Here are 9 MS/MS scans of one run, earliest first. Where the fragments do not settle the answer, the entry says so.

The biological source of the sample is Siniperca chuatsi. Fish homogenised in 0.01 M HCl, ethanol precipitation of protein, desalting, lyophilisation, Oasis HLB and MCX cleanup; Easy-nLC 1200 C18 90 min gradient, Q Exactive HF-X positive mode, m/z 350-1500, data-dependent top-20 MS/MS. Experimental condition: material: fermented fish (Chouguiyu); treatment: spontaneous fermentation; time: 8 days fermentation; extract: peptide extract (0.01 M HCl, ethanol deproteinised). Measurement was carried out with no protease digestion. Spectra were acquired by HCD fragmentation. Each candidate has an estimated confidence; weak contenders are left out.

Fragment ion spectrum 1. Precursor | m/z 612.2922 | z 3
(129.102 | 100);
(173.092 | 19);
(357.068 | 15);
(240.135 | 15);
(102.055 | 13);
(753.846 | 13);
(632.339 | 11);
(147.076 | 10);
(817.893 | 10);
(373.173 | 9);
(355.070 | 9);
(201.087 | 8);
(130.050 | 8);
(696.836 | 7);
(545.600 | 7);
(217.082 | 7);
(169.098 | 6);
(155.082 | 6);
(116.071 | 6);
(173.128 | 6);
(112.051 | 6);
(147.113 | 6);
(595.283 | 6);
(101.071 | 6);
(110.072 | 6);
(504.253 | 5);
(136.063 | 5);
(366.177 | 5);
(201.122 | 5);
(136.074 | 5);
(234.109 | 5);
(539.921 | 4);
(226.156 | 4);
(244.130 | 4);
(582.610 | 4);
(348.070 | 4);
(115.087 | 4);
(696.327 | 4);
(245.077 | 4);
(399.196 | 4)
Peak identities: 147.076 y1 +Q | 234.109 y2 +S | 504.253 y4 +RN | 696.327 y11(2+) | 753.846 y12(2+) +D | 817.893 y13(2+) +K | 545.600 y13(3+) | 201.087 b2 +AE | 130.050 y1-NH3 | 217.082 y2-NH3 | 173.092 a2 | 373.173 int. EKD | 101.071 Imm-Q | 102.055 Imm-E
Putative IDs:
- AEKDEEMEQIKRNSQ (0.99)

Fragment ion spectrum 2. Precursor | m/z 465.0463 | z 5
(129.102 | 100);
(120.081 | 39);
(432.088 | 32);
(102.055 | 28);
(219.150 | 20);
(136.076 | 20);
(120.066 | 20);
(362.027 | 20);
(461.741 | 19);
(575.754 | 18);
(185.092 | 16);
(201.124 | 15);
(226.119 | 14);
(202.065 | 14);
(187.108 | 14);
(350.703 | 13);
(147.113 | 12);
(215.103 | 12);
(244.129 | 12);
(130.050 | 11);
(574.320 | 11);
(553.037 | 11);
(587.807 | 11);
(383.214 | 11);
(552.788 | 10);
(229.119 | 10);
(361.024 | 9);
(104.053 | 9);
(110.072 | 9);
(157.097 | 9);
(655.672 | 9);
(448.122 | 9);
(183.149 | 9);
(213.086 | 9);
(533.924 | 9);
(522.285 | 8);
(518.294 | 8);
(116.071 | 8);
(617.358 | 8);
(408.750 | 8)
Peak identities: 147.113 y1 +K | 518.294 y5 | 617.358 y6 +V | 408.750 y8(2+) +AK | 655.672 y17(3+) | 229.119 b2 +ID | 129.102 y1-H2O | 244.129 y2-H2O | 201.124 a2 | 102.055 Imm-E | 136.076 Imm-Y
Putative IDs:
- IDKVDEERYDLEAKVGKADK (0.90)

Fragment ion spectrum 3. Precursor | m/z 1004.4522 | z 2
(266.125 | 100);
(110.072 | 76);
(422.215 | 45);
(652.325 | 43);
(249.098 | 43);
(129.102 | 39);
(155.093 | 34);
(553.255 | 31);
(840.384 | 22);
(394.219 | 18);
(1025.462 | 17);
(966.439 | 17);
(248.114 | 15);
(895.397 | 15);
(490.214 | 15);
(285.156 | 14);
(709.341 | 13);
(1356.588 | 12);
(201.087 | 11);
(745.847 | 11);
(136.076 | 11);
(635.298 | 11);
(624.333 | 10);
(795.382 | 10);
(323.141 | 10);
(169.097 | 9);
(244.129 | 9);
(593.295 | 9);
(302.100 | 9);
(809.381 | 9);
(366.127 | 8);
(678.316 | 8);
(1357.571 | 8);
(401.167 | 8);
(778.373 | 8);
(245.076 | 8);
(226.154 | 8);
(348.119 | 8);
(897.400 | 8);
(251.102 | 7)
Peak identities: 490.214 y5 | 1356.588 y13 | 266.125 b2 +HQ | 323.141 b3 +G | 422.215 b4 +V | 553.255 b5 +M | 652.325 b6 +V | 709.341 b7 +G | 840.384 b8 +M | 897.400 b9 +G | 1025.462 b10 +Q | 678.316 b13(2+) +KDS | 809.381 b15(2+) +YV | 895.397 b17(2+) +GD | 201.087 y2-H2O | 248.114 b2-H2O | 249.098 b2-NH3 | 635.298 b6-NH3 | 394.219 a4 | 624.333 a6 | 244.129 int. KD | 245.076 int. DE | 251.102 int. SY | 285.156 int. QGV | 302.100 int. GDE | 348.119 int. DSY-H2O | 366.127 int. DSY | 401.167 int. VGDE | 110.072 Imm-H | 136.076 Imm-Y
Putative IDs:
- HQGVMVGMGQKDSYVGDEA (0.99)

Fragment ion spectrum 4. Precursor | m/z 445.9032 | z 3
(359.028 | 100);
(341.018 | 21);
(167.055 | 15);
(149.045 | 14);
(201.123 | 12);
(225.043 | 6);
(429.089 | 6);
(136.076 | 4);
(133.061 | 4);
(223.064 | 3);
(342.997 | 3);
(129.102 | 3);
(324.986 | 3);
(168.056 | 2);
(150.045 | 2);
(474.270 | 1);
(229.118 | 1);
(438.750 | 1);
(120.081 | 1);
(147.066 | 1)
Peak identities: 133.061 y1 +N | 229.118 b2 +DI | 201.123 a2 | 136.076 Imm-Y
Putative IDs:
- DIDIRKDLYAN (0.60)

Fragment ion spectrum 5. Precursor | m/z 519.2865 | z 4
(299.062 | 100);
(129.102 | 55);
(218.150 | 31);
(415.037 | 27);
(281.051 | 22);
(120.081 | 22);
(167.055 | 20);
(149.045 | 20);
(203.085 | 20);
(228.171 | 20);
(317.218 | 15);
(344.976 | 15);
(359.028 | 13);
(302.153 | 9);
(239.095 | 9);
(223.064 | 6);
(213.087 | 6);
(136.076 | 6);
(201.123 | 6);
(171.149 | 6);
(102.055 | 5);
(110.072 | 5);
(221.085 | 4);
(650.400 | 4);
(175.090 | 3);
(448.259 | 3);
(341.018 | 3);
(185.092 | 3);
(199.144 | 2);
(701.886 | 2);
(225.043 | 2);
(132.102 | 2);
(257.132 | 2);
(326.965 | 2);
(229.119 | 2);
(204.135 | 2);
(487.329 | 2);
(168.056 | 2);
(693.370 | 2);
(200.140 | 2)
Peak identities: 204.135 y2 +KG | 317.218 y3 +L | 701.886 y13(2+) | 199.144 b2 +VV | 693.370 y13-NH3(2+) | 171.149 a2 | 102.055 Imm-E | 110.072 Imm-H | 120.081 Imm-F
Putative IDs:
- VVESTGVFTTIEKASAHLKG (0.60)

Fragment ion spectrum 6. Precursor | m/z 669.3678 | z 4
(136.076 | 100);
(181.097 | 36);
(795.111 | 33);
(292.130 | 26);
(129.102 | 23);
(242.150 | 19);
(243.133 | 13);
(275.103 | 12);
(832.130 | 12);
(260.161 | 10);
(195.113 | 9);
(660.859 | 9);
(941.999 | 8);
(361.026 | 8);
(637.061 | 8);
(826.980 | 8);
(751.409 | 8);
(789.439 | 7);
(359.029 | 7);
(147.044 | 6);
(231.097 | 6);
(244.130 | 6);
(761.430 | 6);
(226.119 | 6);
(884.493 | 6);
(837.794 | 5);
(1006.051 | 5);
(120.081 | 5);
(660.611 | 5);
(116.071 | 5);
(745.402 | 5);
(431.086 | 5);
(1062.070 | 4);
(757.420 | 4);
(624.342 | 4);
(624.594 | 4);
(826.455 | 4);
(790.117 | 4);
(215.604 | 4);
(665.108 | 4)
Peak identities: 260.161 y2 +QL | 637.061 y16(3+) | 761.430 y19(3+) +EED | 795.111 y20(3+) +T | 837.794 y21(3+) +Q | 292.130 b2 +YQ | 242.150 y2-H2O | 243.133 y2-NH3 | 275.103 b2-NH3 | 665.108 precursor-NH3(4+) | 231.097 int. TE | 244.130 int. DK | 136.076 Imm-Y
Putative IDs:
- YQTEEDKKNVVRLQDLVDKLQL (0.90)

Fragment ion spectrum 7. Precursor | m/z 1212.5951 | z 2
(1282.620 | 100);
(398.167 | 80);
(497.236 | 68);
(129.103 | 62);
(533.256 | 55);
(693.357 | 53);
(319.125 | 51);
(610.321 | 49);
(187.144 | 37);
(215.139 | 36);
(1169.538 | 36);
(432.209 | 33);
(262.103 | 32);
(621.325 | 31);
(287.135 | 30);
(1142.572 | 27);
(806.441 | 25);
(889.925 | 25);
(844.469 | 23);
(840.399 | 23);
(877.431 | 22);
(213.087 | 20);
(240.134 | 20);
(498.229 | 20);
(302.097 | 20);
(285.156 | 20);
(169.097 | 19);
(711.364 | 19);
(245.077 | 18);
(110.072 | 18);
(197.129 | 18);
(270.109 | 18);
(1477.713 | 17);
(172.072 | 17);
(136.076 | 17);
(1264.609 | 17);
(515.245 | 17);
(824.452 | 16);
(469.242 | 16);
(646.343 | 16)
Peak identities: 262.103 y2 +NE | 319.125 y3 +G | 432.209 y4 +I | 646.343 y6 +IT | 1142.572 y11 | 533.256 b6 | 877.431 b9 +EKS | 1169.538 b11 +YE | 1282.620 b12 +L | 840.399 b16(2+) | 889.925 b17(2+) +V | 245.077 y2-NH3 | 302.097 y3-NH3 | 515.245 b6-H2O | 1264.609 b12-H2O | 172.072 int. GN | 187.144 int. IT-CO | 197.129 int. IT-H2O | 213.087 int. PD | 215.139 int. IT | 270.109 int. PDG | 285.156 int. GQV | 398.167 int. PDGQ | 497.236 int. PDGQV | 610.321 int. PDGQVI | 136.076 Imm-Y
Putative IDs:
- ASSSSLEKSYELPDGQVITIGNE (0.90)

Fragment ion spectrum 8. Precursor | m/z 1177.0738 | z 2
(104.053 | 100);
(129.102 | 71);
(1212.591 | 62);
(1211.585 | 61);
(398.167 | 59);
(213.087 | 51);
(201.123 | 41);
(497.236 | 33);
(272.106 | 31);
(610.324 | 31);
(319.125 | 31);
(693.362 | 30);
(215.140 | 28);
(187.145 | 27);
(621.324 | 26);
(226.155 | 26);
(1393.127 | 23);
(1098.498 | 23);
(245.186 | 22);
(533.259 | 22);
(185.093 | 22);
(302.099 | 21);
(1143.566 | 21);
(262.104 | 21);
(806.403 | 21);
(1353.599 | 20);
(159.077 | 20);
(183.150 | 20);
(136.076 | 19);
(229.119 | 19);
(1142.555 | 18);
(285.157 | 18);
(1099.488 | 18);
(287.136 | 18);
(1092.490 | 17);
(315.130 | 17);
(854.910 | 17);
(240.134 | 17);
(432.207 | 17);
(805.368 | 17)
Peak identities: 319.125 y3 +GNE | 432.207 y4 +I | 533.259 y5 +T | 1142.555 y11 | 262.104 b3 +SSS | 806.403 b8 | 1098.498 b10 +YE | 1211.585 b11 +L | 302.099 y3-NH3 | 285.157 int. GQV | 398.167 int. PDGQ | 497.236 int. PDGQV | 610.324 int. PDGQVI | 136.076 Imm-Y | 1143.566 y11 13C | 1212.591 b11 13C
Putative IDs:
- SSSSLEKSYELPDGQVITIGNE (0.90)

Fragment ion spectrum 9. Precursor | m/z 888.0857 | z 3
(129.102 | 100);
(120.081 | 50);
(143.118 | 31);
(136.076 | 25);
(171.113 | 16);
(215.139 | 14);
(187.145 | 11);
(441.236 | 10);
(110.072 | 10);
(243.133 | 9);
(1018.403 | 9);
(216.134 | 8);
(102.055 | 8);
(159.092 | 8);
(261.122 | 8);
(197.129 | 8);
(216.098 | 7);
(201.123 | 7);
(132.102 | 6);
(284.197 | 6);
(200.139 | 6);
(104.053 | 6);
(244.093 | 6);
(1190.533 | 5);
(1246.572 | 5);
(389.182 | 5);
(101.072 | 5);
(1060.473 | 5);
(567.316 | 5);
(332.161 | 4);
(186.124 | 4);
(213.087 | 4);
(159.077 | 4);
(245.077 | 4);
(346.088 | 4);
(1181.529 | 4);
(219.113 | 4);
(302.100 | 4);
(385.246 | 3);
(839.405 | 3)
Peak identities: 132.102 y1 +L | 1246.572 y9 | 171.113 b2 +GI | 284.197 b3 +I | 385.246 b4 +T | 243.133 y2-H2O | 1181.529 y18-NH3(2+) | 143.118 a2 | 187.145 int. IT-CO | 197.129 int. IT-H2O | 215.139 int. IT | 216.098 int. TN | 244.093 int. NE | 102.055 Imm-E | 104.053 Imm-M | 110.072 Imm-H | 120.081 Imm-F | 136.076 Imm-Y | 159.092 Imm-W
Putative IDs:
- GIITNWDDMEKIWHHTFYNEL (0.90)